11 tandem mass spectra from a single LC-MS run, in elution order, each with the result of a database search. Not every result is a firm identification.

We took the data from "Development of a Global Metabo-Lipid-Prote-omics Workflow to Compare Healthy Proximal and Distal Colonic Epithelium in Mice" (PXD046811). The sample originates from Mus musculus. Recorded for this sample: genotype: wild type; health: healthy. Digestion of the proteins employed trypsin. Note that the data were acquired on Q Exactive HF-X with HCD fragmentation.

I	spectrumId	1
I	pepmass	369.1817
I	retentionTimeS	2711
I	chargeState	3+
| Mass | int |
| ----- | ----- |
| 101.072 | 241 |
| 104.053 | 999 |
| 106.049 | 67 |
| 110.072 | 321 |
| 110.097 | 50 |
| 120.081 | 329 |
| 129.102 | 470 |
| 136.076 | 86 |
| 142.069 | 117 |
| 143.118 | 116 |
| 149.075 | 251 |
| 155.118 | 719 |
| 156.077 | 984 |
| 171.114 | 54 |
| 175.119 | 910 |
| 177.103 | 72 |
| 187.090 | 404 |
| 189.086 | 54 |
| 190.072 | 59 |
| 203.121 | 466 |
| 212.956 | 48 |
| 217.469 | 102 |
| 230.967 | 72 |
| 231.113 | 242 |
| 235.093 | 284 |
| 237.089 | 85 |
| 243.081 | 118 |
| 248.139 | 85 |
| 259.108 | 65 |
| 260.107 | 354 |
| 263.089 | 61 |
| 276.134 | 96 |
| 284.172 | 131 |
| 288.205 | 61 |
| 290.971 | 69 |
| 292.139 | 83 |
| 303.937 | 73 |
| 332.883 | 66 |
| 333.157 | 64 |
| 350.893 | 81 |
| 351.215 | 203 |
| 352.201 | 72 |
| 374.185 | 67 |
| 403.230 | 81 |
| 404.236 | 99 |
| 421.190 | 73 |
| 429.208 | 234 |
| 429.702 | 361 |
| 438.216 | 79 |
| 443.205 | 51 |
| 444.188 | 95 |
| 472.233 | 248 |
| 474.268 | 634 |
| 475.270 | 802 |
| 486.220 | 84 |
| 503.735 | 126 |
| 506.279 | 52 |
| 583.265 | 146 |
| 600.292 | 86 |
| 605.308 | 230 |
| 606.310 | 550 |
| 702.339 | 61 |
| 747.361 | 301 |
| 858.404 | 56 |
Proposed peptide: VMQFQGMKH
Confidence: 99%
Fragment matches: 104.053 imm(M), 156.077 y1, 203.121 a2, 429.702 y7-NH3(2+), 120.081 imm(F), 110.072 imm(H), 747.361 y6, 472.233 y4, 231.113 b2, 101.072 imm(Q), 583.265 y5-NH3, 284.172 y2, 503.735 y8(2+), 600.292 y5, 292.139 y5-NH3(2+), 438.216 y7(2+), 374.185 y6(2+), 333.157 int. FQG

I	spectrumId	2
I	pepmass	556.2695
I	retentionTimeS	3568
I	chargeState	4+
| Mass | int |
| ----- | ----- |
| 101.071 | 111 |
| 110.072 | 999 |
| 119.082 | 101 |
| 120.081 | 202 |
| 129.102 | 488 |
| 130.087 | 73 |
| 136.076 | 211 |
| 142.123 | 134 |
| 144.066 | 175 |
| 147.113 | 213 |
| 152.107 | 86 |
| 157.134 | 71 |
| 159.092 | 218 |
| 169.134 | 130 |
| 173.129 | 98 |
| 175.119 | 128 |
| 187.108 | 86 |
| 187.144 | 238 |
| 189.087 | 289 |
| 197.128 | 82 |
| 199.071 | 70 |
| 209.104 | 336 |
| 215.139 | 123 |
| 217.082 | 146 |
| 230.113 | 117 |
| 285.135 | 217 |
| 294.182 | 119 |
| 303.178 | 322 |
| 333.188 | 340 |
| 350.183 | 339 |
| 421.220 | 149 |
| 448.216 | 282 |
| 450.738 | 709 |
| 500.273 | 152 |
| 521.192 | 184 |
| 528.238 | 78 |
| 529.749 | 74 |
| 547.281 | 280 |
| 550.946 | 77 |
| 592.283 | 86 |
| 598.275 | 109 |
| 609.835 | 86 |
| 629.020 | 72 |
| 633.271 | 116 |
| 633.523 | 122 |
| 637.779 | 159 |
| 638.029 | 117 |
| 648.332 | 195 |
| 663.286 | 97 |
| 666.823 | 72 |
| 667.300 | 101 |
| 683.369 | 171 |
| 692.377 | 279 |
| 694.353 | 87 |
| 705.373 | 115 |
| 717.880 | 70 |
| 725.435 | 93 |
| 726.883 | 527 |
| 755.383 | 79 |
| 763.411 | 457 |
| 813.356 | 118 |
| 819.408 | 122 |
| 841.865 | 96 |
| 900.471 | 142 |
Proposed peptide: YKPVC[Carbamidomethyl]NQVEC[Carbamidomethyl]HLYLN[Deamidated]QR
Confidence: 30%
Close rivals: none of these (confidence 70%)
Fragment matches: 110.072 imm(H), 303.178 y2, 136.076 imm(Y), 175.119 y1, 101.071 imm(Q), 694.353 y5, 666.823 y10(2+)

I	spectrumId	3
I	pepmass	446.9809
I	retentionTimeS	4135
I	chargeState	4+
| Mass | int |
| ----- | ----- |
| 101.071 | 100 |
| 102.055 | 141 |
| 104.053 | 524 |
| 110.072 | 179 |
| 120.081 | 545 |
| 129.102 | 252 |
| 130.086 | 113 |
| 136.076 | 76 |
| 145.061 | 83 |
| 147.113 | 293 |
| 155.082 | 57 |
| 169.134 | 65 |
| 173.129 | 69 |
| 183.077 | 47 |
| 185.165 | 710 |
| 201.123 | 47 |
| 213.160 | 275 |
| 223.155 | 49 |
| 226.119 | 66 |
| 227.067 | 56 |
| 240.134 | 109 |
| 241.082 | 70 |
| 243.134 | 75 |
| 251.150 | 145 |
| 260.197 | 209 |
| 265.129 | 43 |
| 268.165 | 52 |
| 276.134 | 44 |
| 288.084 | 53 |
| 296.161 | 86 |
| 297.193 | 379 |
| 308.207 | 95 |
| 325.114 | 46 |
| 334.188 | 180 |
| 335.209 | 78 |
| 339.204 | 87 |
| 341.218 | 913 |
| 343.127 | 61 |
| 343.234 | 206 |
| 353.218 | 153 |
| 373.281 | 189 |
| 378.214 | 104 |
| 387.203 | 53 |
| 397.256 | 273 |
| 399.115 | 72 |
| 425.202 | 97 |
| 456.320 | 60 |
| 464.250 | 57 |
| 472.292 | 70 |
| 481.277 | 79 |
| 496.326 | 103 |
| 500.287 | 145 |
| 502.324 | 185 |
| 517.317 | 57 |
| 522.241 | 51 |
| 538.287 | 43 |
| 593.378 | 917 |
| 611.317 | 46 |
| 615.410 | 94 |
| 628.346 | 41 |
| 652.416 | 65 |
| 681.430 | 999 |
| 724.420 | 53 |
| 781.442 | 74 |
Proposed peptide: QKLFQEDN[Deamidated]GMPVHLK
Confidence: 85%
Close rivals: Q[Deamidated]KLFQEDNGMPVHLK (confidence 5%)
Same sequence; the site is what is uncertain.
Fragment matches for the leading candidate: 593.378 y5, 120.081 b2-H2O(2+), 104.053 imm(M), 297.193 y5(2+), 147.113 y1, 397.256 y3, 129.102 y1-H2O, 260.197 y2, 334.188 int. PVH, 110.072 imm(H), 353.218 b3-NH3, 500.287 b4-NH3, 251.150 int. HL, 102.055 imm(E), 130.086 y1-NH3, 240.134 b2-NH3, 496.326 y4, 101.071 a1, 781.442 y7, 517.317 b4, 288.084 int. DN[Deamidated]G, 724.420 y6, 522.241 b9-H2O(2+), 223.155 int. HL-CO, 276.134 int. FQ, 628.346 b5-NH3

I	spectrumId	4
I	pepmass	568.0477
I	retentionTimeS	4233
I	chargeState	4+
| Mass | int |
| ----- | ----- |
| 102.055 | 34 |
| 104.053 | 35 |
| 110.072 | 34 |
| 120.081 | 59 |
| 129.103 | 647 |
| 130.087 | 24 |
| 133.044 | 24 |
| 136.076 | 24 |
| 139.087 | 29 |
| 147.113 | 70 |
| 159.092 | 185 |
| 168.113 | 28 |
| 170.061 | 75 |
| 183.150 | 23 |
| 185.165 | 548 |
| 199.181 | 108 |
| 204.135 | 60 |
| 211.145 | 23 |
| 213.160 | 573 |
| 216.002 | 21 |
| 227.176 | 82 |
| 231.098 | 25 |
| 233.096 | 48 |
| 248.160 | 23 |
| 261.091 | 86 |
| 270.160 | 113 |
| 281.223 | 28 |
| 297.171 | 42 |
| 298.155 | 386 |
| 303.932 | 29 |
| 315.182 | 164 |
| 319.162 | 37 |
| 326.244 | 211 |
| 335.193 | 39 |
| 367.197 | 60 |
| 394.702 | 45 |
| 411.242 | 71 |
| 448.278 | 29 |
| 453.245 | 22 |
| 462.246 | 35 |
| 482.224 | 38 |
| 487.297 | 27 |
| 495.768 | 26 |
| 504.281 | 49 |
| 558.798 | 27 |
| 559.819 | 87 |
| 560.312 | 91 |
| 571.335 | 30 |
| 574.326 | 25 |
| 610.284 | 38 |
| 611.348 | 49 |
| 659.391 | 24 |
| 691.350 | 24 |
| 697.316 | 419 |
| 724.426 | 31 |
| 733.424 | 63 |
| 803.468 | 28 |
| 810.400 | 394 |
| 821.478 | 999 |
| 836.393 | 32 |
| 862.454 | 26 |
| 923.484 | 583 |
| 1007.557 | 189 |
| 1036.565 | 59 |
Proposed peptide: MEIATEEPLNPIKQDIKN[Deamidated]GK
Confidence: 85%
Close rivals: none of these (confidence 15%)
Fragment matches: 129.103 y1-H2O, 261.091 b2, 147.113 y1, 733.424 y13(2+), 204.135 y2, 233.096 a2, 319.162 y3, 104.053 imm(M), 102.055 imm(E), 571.335 y10(2+), 130.087 y1-NH3

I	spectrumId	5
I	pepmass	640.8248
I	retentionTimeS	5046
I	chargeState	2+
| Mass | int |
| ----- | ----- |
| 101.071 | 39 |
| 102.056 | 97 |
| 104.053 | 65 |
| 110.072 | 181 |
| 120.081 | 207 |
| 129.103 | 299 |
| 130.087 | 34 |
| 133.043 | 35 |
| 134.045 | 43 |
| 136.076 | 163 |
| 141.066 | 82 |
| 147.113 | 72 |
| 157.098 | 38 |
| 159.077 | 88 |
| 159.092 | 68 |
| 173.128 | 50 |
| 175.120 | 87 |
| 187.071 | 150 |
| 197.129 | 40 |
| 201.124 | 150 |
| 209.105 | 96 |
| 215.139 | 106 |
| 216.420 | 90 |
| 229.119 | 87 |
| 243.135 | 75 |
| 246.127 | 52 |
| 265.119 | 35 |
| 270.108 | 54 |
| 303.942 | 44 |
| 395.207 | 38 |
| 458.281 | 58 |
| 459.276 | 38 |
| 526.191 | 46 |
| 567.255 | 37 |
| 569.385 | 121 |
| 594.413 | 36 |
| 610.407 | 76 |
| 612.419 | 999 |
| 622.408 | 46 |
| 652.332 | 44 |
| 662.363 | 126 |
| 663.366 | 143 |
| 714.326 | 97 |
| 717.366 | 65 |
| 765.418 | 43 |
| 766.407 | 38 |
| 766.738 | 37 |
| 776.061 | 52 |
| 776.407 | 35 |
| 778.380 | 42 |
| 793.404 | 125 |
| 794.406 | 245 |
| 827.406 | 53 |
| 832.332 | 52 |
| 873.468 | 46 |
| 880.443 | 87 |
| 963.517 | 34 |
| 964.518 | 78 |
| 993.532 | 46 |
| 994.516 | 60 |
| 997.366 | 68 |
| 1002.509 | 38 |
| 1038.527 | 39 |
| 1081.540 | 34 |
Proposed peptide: GTELDLSW[Dioxidation]ISK
Confidence: 35%
Close rivals: none of these (confidence 65%)
Fragment matches: 129.103 y1-H2O, 102.056 imm(E), 159.077 b2, 880.443 y7, 141.066 b2-H2O, 147.113 y1, 159.092 imm(W), 270.108 b3-H2O, 993.532 y8, 652.332 y5, 765.418 y6, 130.087 y1-NH3

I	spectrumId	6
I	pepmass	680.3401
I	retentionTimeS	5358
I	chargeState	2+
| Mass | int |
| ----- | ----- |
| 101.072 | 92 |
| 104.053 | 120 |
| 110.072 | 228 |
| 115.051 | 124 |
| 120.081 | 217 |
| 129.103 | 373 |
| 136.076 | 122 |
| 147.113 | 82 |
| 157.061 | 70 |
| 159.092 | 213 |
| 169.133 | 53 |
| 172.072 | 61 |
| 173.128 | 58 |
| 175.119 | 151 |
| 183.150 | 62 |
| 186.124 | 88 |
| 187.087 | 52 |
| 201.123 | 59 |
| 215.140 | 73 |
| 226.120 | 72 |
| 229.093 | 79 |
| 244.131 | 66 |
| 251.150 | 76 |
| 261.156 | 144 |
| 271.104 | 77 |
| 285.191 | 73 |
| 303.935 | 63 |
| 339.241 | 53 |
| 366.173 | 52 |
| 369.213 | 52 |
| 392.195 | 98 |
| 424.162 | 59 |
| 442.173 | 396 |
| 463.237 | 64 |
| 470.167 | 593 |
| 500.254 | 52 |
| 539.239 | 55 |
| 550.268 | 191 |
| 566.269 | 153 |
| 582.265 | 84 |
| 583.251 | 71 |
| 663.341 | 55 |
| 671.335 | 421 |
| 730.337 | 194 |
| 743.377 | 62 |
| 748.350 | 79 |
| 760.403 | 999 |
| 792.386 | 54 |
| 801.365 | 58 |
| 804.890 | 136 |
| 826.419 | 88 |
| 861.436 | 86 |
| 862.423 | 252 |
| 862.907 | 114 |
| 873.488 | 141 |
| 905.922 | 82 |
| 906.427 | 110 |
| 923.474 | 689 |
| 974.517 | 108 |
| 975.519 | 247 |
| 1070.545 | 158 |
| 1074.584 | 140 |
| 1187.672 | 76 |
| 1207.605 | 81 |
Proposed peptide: QN[Deamidated]GWLPISAMNK
Confidence: 99%
Fragment matches: 760.403 y7, 470.167 b4-NH3, 671.335 precursor-H2O(2+), 129.103 y1-H2O, 159.092 imm(W), 550.268 y5, 261.156 y2, 873.488 y8, 104.053 imm(M), 392.195 y3, 101.072 a1, 582.265 b5-H2O, 147.113 y1, 583.251 b5-NH3, 244.131 y2-NH3, 463.237 y4, 743.377 y7-NH3, 663.341 y6, 369.213 int. PISA, 500.254 int. PISAM

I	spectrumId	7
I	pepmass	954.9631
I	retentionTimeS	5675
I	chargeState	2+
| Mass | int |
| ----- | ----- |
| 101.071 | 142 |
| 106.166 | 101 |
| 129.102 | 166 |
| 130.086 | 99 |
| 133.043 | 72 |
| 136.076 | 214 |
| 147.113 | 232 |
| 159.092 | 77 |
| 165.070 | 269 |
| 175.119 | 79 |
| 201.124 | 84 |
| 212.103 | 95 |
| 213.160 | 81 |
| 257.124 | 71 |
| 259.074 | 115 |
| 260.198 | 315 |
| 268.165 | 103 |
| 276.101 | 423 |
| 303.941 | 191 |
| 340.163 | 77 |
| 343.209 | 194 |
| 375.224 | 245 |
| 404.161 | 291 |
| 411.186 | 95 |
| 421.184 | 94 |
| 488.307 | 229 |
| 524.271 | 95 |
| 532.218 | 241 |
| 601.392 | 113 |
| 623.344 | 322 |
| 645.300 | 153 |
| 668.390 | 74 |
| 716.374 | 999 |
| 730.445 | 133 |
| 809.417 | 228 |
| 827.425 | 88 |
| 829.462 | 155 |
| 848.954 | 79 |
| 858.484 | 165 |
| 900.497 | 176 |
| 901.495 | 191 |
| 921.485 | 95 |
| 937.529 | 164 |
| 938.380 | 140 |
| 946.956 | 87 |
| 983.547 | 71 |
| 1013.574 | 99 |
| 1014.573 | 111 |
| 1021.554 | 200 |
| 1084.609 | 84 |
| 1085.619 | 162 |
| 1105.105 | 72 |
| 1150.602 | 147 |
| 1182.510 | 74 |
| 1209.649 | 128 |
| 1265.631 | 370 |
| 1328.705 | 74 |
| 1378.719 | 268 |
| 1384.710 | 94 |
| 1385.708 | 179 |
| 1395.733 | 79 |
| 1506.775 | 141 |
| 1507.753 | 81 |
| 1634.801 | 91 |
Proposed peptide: unknown

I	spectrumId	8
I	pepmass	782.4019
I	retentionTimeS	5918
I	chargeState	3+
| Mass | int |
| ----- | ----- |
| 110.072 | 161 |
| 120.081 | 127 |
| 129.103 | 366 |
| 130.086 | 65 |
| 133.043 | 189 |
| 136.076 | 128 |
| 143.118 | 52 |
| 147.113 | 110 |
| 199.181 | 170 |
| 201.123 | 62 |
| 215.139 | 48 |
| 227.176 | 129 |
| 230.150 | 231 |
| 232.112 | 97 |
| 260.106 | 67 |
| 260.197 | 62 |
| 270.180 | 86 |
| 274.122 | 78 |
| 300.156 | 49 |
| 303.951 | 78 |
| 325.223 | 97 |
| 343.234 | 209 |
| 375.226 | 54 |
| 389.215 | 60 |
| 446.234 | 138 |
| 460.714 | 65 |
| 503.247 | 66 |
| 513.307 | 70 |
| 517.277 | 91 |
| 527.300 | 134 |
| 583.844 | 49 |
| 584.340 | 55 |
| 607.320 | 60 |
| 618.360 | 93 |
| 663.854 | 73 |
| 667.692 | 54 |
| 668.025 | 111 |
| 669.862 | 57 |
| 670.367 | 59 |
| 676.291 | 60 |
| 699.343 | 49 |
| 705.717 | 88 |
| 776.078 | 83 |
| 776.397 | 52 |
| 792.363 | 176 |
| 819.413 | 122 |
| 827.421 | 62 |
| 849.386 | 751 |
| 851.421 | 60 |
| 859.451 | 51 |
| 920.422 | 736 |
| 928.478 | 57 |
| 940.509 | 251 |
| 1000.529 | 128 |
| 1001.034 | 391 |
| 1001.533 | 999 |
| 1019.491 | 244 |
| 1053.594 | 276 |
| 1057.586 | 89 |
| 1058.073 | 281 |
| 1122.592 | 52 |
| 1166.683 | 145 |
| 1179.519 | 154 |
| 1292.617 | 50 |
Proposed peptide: LLGDQKVDAILC[Carbamidomethyl]VAGGW[Dioxidation]AGGNAK
Confidence: 85%
Close rivals: none of these (confidence 15%)
Fragment matches: 849.386 y9, 920.422 y10, 129.103 y1-H2O, 1053.594 b10, 940.509 b9, 1019.491 y11, 133.043 imm(C(cam)), 792.363 y8, 199.181 a2, 1179.519 y12, 1166.683 b11, 446.234 y5, 527.300 b10(2+), 227.176 b2, 147.113 y1, 232.112 int. C[Carbamidomethyl]V-CO, 517.277 y6, 274.122 int. LC[Carbamidomethyl], 663.854 b12(2+), 260.106 int. C[Carbamidomethyl]V, 130.086 y1-NH3, 460.714 y10(2+), 201.123 y2-NH3, 389.215 y4, 776.397 precursor-H2O(3+), 1292.617 y13, 583.844 b11(2+), 300.156 int. DAI

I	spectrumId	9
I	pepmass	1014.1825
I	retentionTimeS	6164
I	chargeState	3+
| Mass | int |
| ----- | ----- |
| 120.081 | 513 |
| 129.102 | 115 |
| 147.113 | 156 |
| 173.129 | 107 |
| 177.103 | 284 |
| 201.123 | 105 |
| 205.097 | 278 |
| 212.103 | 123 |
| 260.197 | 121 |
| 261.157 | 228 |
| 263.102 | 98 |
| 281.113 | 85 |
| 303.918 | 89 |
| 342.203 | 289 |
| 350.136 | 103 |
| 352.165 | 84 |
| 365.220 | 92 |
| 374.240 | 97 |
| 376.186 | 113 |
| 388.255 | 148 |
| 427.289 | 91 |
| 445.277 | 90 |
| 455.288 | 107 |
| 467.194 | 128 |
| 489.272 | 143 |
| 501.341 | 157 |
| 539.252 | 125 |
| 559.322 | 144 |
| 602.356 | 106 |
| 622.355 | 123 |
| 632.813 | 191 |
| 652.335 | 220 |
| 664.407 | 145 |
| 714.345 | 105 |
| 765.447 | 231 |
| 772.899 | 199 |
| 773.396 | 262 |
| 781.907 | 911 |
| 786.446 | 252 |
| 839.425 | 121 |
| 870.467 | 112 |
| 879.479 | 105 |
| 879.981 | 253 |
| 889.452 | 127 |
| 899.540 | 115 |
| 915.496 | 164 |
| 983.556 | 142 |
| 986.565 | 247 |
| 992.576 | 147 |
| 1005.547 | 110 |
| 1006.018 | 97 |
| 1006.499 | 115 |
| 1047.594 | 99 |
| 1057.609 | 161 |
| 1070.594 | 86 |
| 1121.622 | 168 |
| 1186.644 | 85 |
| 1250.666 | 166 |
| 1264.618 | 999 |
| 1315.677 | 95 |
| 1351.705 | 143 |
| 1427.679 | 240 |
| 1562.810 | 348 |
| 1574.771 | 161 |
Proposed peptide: not identified

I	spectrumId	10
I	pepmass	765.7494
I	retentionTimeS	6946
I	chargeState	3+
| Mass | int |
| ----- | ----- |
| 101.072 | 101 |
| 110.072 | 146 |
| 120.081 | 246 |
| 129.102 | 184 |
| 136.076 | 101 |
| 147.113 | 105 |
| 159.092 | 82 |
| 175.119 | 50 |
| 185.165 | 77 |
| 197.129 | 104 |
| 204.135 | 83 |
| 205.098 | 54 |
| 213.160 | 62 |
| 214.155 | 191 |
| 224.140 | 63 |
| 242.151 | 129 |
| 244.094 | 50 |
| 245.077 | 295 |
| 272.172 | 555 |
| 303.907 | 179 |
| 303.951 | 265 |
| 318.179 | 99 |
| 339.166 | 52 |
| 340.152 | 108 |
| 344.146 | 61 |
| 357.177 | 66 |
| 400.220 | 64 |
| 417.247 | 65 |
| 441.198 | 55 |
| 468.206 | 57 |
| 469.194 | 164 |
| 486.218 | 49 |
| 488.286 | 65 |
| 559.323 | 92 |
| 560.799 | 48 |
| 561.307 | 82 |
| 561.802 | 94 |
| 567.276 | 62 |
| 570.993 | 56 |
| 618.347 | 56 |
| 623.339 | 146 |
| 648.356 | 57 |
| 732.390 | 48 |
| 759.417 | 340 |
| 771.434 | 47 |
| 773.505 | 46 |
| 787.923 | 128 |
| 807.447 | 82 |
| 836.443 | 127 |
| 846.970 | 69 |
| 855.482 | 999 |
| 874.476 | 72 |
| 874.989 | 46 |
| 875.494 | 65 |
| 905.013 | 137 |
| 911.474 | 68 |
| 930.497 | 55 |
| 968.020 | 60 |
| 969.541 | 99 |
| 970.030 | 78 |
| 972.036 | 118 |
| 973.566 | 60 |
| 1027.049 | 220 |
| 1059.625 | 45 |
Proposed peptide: QLDEVPASIDALREVVAAVNGK picked at isotope +1
Confidence: 99%
Fragment matches: 855.482 y17(2+), 759.417 precursor-H2O(3+), 245.077 int. DE, 1027.049 y20(2+), 214.155 a2, 129.102 y1-H2O, 469.194 b4-NH3, 905.013 y18(2+), 242.151 b2, 340.152 b3-NH3, 147.113 y1, 197.129 int. VP, 101.072 a1, 318.179 y3, 969.541 y19(2+), 559.323 y6, 204.135 y2, 846.970 y17-NH3(2+), 357.177 b3, 417.247 y4, 488.286 y5, 400.220 y4-NH3, 224.140 b2-H2O, 567.276 b5-H2O, 344.146 int. DEV, 468.206 b4-H2O, 441.198 int. DEVP, 930.497 b18-H2O(2+), 339.166 b3-H2O, 486.218 b4, 771.434 y15(2+)

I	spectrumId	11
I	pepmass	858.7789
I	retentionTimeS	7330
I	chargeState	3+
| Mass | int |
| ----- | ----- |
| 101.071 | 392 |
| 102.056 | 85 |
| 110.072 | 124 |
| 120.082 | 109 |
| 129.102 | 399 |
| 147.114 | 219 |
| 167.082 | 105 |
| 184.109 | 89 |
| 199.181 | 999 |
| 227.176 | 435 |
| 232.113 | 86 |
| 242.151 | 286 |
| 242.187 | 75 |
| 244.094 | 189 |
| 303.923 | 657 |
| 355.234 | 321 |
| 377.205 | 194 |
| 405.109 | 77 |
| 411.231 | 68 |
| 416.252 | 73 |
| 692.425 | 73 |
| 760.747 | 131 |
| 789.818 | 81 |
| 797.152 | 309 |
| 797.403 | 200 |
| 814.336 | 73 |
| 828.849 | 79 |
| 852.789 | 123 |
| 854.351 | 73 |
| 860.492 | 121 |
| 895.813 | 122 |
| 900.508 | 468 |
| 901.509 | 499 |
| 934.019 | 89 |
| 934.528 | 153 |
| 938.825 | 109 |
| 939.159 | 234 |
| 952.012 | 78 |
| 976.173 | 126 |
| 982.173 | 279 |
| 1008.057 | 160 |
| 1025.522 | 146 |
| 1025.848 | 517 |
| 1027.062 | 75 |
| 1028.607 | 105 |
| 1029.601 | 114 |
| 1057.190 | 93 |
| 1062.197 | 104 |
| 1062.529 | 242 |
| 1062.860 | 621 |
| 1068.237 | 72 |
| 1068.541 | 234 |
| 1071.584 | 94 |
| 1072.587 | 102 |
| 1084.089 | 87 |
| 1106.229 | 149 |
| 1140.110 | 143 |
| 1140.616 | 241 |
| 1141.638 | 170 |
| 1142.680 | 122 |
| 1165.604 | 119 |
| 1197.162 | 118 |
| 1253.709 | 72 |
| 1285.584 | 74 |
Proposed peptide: DQYNWFFLARPTTFAVIENLK picked at isotope +1
Confidence: 80%
Close rivals: none of these (confidence 20%)
Fragment matches: 129.102 y1-H2O, 101.071 imm(Q), 147.114 y1, 244.094 b2, 934.528 y16(2+) M+1, 860.492 y15(2+), 1165.604 y19(2+), 120.082 imm(F), 934.019 y16(2+), 1084.089 y18(2+), 102.056 imm(E), 1027.062 y17(2+), 242.187 y2-H2O, 854.351 b6